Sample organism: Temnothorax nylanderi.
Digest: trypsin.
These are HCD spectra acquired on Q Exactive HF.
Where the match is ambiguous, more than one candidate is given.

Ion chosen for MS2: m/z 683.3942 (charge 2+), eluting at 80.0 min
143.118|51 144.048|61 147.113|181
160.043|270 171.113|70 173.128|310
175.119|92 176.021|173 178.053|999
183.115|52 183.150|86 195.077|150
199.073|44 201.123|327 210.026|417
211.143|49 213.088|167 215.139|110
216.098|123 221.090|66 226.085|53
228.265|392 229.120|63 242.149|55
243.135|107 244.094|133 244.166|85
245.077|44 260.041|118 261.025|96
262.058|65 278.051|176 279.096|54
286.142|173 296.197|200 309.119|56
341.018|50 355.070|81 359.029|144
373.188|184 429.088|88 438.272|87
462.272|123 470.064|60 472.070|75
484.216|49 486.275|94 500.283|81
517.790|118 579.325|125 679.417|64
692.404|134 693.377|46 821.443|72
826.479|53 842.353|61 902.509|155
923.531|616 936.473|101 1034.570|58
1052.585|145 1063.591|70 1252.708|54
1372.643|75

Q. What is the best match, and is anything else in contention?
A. LSIEPFQIYKK
Certainty: 0.99

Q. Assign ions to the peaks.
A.
m/z 147.113: y1
m/z 438.272: y3
m/z 679.417: y5
m/z 826.479: y6
m/z 923.531: y7
m/z 462.272: y7²⁺
m/z 1052.585: y8
m/z 1252.708: y10
m/z 201.123: b2
m/z 1034.570: y8-H2O
m/z 517.790: y8-H2O²⁺
m/z 183.115: b2-H2O
m/z 296.197: b3-H2O
m/z 173.128: a2
m/z 373.188: int PFQ
m/z 486.275: int PFQI

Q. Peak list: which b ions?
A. b2.

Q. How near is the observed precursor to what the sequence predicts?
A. Theoretical m/z 683.3925; mass error +2.5 ppm.